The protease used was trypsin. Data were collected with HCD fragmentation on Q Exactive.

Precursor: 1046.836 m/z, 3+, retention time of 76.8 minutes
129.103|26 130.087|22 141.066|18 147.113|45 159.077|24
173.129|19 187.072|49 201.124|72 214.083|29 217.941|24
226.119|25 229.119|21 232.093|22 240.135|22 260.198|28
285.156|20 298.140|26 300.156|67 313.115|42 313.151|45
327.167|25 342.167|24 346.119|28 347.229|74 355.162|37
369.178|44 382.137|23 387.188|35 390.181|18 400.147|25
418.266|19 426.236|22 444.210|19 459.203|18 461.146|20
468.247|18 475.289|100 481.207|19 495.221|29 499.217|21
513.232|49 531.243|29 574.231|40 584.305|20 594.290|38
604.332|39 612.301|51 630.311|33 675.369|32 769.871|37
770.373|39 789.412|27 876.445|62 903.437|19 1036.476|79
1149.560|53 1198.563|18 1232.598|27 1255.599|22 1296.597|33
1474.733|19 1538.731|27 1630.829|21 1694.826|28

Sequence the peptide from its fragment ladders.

In neutral form, the 3+ precursor at m/z 1046.836 has a mass of 3137.486 Da.

With water plus a proton (19.018) as the starting point, the y ladder from the C-terminus reads:
y1 147.113: +128.095 = K
y2 260.198: +113.085 = L/I
y3 347.229: +87.031 = S
y4 418.266: +71.037 = A
y5 475.289: +57.023 = G
y6 604.332: +129.043 = E
y7 675.369: +71.037 = A
y8 789.412: +114.043 = N
y9 876.445: +87.033 = S
y10 1036.476: +160.031 = C(+57.02)
y11 1149.560: +113.084 = L/I
y12 1296.597: +147.037 = M(+15.99)
y? 1538.731: +242.134 = possibly E + L/I, or K + N
y? 1694.826: +156.095 = possibly R, or G + V
From the end of the y ladder to the whole peptide (MH+): 1443.67 = residues left unassigned

Here is the b series, read from the N-terminus and starting from a proton (1.007):
b? 187.072: +186.065 = possibly W, or A + D, or E + G
b? 300.156: +113.084 = L/I
b? 387.188: +87.032 = S
b? 444.210: +57.022 = G
b? 531.243: +87.033 = S
b? 630.311: +99.068 = V

From b 630.311, y 1694.826 and the neutral mass: 814.36 = residues left unassigned

These steps get as far as (186.065 Da)LSGSV(814.36 Da)(156.095 Da)(242.134 Da)M[Oxidation]LC[Carbamidomethyl]SNAEGASLK, leaving the gaps open. L stands for leucine or isoleucine, which have the same mass.

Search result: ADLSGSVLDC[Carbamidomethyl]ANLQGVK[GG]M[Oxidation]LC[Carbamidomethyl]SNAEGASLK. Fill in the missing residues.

The gap of 186.065 is AD, calculated 186.064.
The gap of 814.36 is LDC[Carbamidomethyl]ANLQ, calculated 814.364.
The gap of 156.095 is GV, calculated 156.090.
The gap of 242.134 is K[GG], calculated 242.138.
Total: 3137.479 Da calculated, 3137.486 Da from the precursor.

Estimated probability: 99%
What each peak is: 129.103 y1-H2O, 130.087 y1-NH3, 147.113 y1, 159.077 a2, 187.072 b2, 201.124 y4-NH3^2, 214.083 int(SGS-H2O), 229.119 int(DL), 232.093 int(SGS), 260.198 y2, 285.156 int(QGV), 300.156 b3, 346.119 int(C[Carbamidomethyl]AN), 347.229 y3, 369.178 b4-H2O, 387.188 b4, 390.181 int(K[GG]M[Oxidation]), 418.266 y4, 444.210 b5, 459.203 int(C[Carbamidomethyl]ANL), 461.146 int(DC[Carbamidomethyl]AN), 475.289 y5, 513.232 b6-H2O, 531.243 b6, 604.332 y6, 612.301 b7-H2O, 630.311 b7, 675.369 y7, 769.871 y13^2, 770.373 y13^2 iso1, 789.412 y8, 876.445 y9, 903.437 y16-NH3^2, 1036.476 y10, 1149.560 y11, 1198.563 y21^2, 1232.598 y12-CH4SO, 1296.597 y12, 1474.733 y13-CH4SO, 1538.731 y13, 1630.829 y15-CH4SO, 1694.826 y15